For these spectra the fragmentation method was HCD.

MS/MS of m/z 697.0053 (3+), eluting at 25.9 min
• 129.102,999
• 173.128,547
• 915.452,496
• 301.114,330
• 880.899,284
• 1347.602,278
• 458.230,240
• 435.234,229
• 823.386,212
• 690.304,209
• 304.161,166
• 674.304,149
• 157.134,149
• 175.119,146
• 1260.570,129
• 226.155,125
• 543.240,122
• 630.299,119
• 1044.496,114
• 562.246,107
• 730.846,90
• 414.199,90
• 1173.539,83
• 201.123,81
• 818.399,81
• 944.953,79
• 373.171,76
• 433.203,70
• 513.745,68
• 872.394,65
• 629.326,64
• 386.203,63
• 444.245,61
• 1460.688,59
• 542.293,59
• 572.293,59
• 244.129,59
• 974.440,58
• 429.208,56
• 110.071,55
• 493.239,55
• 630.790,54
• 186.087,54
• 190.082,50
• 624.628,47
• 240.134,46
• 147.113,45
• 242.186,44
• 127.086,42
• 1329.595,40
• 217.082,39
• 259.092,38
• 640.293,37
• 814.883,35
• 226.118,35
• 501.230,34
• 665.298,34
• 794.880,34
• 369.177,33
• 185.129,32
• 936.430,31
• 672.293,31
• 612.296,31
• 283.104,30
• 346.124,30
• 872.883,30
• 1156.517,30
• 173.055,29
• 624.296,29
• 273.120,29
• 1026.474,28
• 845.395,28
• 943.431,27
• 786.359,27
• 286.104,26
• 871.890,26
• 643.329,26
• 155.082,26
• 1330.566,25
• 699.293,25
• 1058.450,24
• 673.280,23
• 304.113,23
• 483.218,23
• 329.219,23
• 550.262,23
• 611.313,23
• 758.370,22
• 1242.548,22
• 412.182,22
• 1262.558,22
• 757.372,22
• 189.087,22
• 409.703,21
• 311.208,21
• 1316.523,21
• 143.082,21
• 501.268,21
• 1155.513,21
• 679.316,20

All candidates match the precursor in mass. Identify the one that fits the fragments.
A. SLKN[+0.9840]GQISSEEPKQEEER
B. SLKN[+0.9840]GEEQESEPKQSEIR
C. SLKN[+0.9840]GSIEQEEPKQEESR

Result: A, SLKN[+0.9840]GQISSEEPKQEEER. b and y ions matched to peaks: 26 for A, 12 for B and 10 for C.

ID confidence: secure, 99%
Ions assigned: 173.06 -> int N[+0.9840]G; 173.13 -> a2; 175.12 -> y1; 186.09 -> int GQ; 189.09 -> int SE-CO; 201.12 -> b2; 217.08 -> int SE; 226.16 -> int PK; 242.19 -> int LK; 244.13 -> int KN[+0.9840]; 259.09 -> int EE; 286.10 -> int SSE-H2O; 301.11 -> int N[+0.9840]GQ; 304.11 -> int SSE; 304.16 -> y2; 311.21 -> b3-H2O; 329.22 -> b3; 346.12 -> int SEE; 386.20 -> int KQE; 409.70 -> y6++; 414.20 -> int N[+0.9840]GQI; 429.21 -> int KN[+0.9840]GQ; 433.20 -> y3; 444.25 -> b4; 458.23 -> y7++; 501.27 -> b5; 513.75 -> y8-H2O++; 562.25 -> y4; 611.31 -> b6-H2O; 612.30 -> b6-NH3; 629.33 -> b6; 630.30 -> y16+++; 630.79 -> y10++; 665.30 -> y11-H2O++; 672.29 -> y5-H2O; 673.28 -> y5-NH3; 674.30 -> y11++; 690.30 -> y5; 730.85 -> y12++; 786.36 -> y13-NH3++; 794.88 -> y13++; 818.40 -> y6; 823.39 -> y14++; 871.89 -> y15-H2O++; 872.39 -> y15-NH3++; 880.90 -> y15++; 915.45 -> y7; 936.43 -> y16-NH3++; 944.95 -> y16++; 1044.50 -> y8; 1156.52 -> y9-NH3; 1173.54 -> y9; 1242.55 -> y10-H2O; 1260.57 -> y10; 1329.60 -> y11-H2O; 1330.57 -> y11-NH3; 1347.60 -> y11; 1460.69 -> y12